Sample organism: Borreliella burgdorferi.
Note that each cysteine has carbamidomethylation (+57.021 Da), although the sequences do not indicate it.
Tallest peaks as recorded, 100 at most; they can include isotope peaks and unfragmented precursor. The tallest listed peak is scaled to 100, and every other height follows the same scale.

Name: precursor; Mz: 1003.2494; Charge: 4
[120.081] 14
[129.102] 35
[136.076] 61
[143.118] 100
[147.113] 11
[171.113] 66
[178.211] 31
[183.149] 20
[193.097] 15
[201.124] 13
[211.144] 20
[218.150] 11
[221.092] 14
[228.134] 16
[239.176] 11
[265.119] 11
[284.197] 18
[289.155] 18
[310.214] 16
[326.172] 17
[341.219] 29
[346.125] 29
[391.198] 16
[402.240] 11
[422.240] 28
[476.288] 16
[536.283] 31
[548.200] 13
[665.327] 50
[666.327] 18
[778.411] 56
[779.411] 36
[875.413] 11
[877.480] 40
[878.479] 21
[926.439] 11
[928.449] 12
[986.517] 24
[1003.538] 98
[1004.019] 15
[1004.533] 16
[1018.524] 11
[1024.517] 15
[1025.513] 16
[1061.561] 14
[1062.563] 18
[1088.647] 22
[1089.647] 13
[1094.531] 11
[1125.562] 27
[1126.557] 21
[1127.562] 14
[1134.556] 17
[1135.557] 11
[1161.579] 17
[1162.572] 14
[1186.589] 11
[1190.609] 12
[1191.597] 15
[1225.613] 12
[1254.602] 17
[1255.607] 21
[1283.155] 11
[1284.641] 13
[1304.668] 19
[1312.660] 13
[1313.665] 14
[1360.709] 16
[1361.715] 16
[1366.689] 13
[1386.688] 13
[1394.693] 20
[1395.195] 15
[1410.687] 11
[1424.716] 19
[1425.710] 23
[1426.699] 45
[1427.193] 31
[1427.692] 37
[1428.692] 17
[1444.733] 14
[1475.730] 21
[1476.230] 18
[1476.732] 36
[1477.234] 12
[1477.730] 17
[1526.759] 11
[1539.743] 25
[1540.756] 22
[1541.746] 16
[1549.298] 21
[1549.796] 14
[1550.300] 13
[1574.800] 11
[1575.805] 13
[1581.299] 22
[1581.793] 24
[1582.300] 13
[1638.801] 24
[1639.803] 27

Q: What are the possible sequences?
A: GILGYTEDPIVSSDIKGN(deam)SHSSIVDGLETM(ox)VLENGFAK [0.95]; else GILGYTEDPIVSSDIKGNSHSSIVDGLETM(ox)VLENGFAK at M+1 [0.05]

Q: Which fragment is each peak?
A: 147.11 = y1 | 218.15 = y2 | 422.24 = y4 | 536.28 = y5 | 665.33 = y6 | 778.41 = y7 | 877.48 = y8 | 1024.52 = y9 | 1125.56 = y10 | 1254.60 = y11 | 1424.72 = y13 | 1539.74 = y14 | 1638.80 = y15 | 1225.61 = y23^2 | 1426.70 = y27^2 | 1581.30 = y30^2 | 171.11 = b2 | 284.20 = b3 | 341.22 = b4 | 1186.59 = b23^2 | 129.10 = y1-H2O | 201.12 = y2-NH3 | 1061.56 = y10-CH4SO | 1190.61 = y11-CH4SO | 1360.71 = y13-CH4SO | 1475.73 = y14-CH4SO | 1574.80 = y15-CH4SO | 1394.69 = y27-CH4SO^2 | 1549.30 = y30-CH4SO^2 | 928.45 = b9-H2O | 1284.64 = b25-H2O^2 | 143.12 = a2 | 183.15 = int PI-CO | 193.10 = int GY-CO | 211.14 = int PI | 221.09 = int GY | 265.12 = int YT | 310.21 = int PIV | 326.17 = int DPI | 346.13 = int TED | 120.08 = F immonium | 136.08 = Y immonium | 666.33 = y6 isotope | 779.41 = y7 isotope | 878.48 = y8 isotope | 1025.51 = y9 isotope | 1062.56 = y10-CH4SO isotope | 1126.56 = y10 isotope | 1127.56 = y10 2nd isotope | 1191.60 = y11-CH4SO isotope | 1255.61 = y11 isotope | 1361.72 = y13-CH4SO isotope | 1395.20 = y27-CH4SO^2 isotope | 1425.71 = y13 isotope | 1427.19 = y27^2 isotope | 1427.69 = y27^2 2nd isotope | 1476.73 = y14-CH4SO isotope | 1477.73 = y14-CH4SO 2nd isotope | 1540.76 = y14 isotope | 1541.75 = y14 2nd isotope | 1549.80 = y30-CH4SO^2 isotope | 1550.30 = y30-CH4SO^2 2nd isotope | 1575.81 = y15-CH4SO isotope | 1581.79 = y30^2 isotope | 1582.30 = y30^2 2nd isotope | 1639.80 = y15 isotope

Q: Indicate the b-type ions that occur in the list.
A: b2, b3, b4 and b23.

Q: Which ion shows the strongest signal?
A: The signal at m/z 143.118 corresponds to a2, namely the first 2 residues (GI), charge 1+, minus CO.

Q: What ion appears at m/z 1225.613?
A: Assignment for m/z 1225.613: y23^2, i.e. the last 23 residues (KGNSHSSIVDGLETMVLENGFAK), charge 2+.